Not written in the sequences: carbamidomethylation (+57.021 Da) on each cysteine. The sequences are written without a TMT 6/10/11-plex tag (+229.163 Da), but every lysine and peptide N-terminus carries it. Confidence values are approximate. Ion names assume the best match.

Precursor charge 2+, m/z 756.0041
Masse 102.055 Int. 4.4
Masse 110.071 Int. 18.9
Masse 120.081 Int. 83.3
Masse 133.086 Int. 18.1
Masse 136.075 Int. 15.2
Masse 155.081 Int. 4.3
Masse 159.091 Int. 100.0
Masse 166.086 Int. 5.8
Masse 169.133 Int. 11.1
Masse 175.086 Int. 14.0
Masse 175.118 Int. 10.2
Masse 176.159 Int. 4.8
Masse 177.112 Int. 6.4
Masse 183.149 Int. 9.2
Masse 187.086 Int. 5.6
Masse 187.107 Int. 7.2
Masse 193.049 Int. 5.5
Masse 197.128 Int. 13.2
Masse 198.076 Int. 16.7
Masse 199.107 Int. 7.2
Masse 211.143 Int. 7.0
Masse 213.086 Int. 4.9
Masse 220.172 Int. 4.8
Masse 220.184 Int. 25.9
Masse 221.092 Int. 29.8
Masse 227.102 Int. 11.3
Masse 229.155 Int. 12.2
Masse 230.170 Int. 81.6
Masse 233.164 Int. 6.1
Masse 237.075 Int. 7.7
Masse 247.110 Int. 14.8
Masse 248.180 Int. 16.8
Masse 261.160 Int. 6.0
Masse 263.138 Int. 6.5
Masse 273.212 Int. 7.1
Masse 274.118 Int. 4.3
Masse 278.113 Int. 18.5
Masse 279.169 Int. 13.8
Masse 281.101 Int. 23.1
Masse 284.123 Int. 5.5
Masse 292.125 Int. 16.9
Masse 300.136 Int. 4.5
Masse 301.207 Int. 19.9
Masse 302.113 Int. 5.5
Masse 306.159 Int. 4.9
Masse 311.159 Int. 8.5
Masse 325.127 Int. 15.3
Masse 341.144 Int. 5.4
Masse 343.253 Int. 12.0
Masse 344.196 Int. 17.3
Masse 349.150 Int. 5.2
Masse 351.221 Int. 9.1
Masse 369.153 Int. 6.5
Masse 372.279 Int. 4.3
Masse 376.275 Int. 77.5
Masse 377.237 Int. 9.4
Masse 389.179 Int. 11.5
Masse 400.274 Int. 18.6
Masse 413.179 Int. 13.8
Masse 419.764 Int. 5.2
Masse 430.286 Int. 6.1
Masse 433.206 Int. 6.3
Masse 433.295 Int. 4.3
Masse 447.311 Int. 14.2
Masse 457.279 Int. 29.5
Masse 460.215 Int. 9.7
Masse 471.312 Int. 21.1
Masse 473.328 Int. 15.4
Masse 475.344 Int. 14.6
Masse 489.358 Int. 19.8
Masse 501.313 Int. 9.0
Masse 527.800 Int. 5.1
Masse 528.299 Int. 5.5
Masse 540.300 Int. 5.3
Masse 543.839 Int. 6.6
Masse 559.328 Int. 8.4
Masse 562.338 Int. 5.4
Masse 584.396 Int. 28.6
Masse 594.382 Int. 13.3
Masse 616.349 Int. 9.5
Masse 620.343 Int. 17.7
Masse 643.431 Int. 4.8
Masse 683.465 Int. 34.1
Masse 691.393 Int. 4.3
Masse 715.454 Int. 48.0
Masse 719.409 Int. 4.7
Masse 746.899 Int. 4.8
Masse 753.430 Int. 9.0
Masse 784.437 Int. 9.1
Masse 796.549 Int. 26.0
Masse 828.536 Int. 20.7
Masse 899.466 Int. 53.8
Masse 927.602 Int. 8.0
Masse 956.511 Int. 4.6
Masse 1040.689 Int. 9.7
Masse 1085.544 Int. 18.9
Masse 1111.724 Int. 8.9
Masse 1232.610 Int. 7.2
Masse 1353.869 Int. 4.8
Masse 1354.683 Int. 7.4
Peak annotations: 102.055 is imm(E) | 230.170 is whole tag | 273.212 is a1 | 301.207 is b1 | 372.279 is a2 | 376.275 is y1 | 400.274 is b2 | 471.312 is b3 | 489.358 is y2 | 584.396 is b4 | 683.465 is b5 | 715.454 is y4 | 796.549 is b6 | 828.536 is y5 | 927.602 is y6 | 1040.689 is y7 | 1111.724 is y8
Ranking:
1) AVALVLPELK (0.99)
PTMs: only the fixed ones
Theoretical neutral mass: 1509.9900 Da
Mass error: +2.4 ppm
Explained intensity: 30%
Bond coverage: 8 of 9
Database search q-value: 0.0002
Organism: Oceanidesulfovibrio marinus
Neutral mass: 1509.994 Da

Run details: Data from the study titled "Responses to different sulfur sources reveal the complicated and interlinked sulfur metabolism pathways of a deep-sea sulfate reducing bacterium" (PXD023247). The sample originates from Oceanidesulfovibrio marinus. Recorded for this sample: run type: fraction series; strain: CS1; material: cells. Enzyme used for proteolysis: trypsin. Spectra were acquired by HCD fragmentation; the instrument was Q Exactive Plus.